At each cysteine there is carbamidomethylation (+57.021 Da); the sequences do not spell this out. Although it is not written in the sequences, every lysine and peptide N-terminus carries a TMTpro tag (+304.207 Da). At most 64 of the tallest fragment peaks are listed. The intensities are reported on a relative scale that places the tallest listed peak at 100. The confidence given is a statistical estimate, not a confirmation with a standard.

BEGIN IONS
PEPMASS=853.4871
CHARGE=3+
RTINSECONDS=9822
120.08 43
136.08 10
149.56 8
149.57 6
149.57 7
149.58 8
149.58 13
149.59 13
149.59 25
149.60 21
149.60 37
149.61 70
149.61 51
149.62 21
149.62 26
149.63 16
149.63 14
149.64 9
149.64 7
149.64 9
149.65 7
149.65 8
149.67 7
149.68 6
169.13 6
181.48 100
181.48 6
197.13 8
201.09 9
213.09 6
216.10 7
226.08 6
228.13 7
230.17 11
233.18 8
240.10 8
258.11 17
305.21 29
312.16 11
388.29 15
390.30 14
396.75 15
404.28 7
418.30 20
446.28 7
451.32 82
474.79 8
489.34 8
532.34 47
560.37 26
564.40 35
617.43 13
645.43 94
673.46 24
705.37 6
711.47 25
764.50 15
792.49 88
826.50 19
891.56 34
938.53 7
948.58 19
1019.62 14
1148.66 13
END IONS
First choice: INLFVGAEQLTNQDFLK
Probability: 99%
Not ruled out: n/a
PTMs: only the fixed ones
Chemical formula: C105[13C]14H190N24[15N]4O33
Calculated mass: 2557.4401 Da
Precursor mass error: -0.3 ppm
Bond coverage: 12 of 16
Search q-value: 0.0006
Assigned peaks: F immonium (120.08) | int AE (201.09) | int TN (216.10) | int NL (228.13) | int EQ-H2O (240.10) | int EQ (258.11) | cleaved tag (305.21) | a1 (390.30) | b1 (418.30) | y1 (451.32) | b2 (532.34) | y2 (564.40) | a3 (617.43) | b3 (645.43) | y3 (711.47) | a4 (764.50) | b4 (792.49) | y4 (826.50) | b5 (891.56) | b6 (948.58) | b7 (1019.62) | b8 (1148.66)

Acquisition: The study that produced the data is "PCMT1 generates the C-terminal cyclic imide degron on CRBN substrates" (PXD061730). Species in the dataset: Homo sapiens and Mus musculus. The enzyme used for digestion was trypsin. Measured on Orbitrap Eclipse (HCD).